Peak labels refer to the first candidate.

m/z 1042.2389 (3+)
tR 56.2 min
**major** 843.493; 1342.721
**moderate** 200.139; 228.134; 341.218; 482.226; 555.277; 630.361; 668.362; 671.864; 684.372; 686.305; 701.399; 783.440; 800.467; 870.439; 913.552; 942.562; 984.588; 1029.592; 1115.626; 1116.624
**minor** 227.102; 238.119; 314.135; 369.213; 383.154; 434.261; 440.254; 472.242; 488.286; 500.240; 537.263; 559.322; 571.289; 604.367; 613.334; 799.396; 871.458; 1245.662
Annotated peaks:
434.261 → y4
604.367 → y6
843.493 → y9
942.562 → y10
1029.592 → y11
1116.624 → y12
1245.662 → y13
1342.721 → y14
671.864 → y14^2+
228.134 → b2
341.218 → b3
488.286 → b4
559.322 → b5
630.361 → b6
701.399 → b7
800.467 → b8
913.552 → b9
984.588 → b10
1115.626 → b11
613.334 → b6-NH3
684.372 → b7-NH3
783.440 → b8-NH3
200.139 → a2
227.102 → internal PE
314.135 → internal PES
369.213 → internal PSAL
440.254 → internal PSALA
555.277 → internal PSALAD
Assignment: NILFAAAVLAMPSALADIPESSVPAAAVSSIK - 99%
Modifications: none | Calculated monoisotopic mass: 3123.6890 Da | Precursor error: +1.9 ppm | Intensity explained: 85% | Bonds covered: 18 of 31 | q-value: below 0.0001 | Precursor neutral mass: 3123.695 Da | Residues the ladder does not order: N1-I2, P12-I18, P24-A26, A27-V28, S29-K32

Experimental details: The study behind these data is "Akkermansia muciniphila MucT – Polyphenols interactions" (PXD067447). Origin (species): Akkermansia muciniphila ATCC BAA-835. The sample: strain: MucT (ATCC BAA-835); material: cells; medium: basal medium; treatment: vehicle control; time: 12 h. The protein sample was treated with trypsin for digestion. Instrument used: Orbitrap Exploris 480. Fragmentation used: HCD.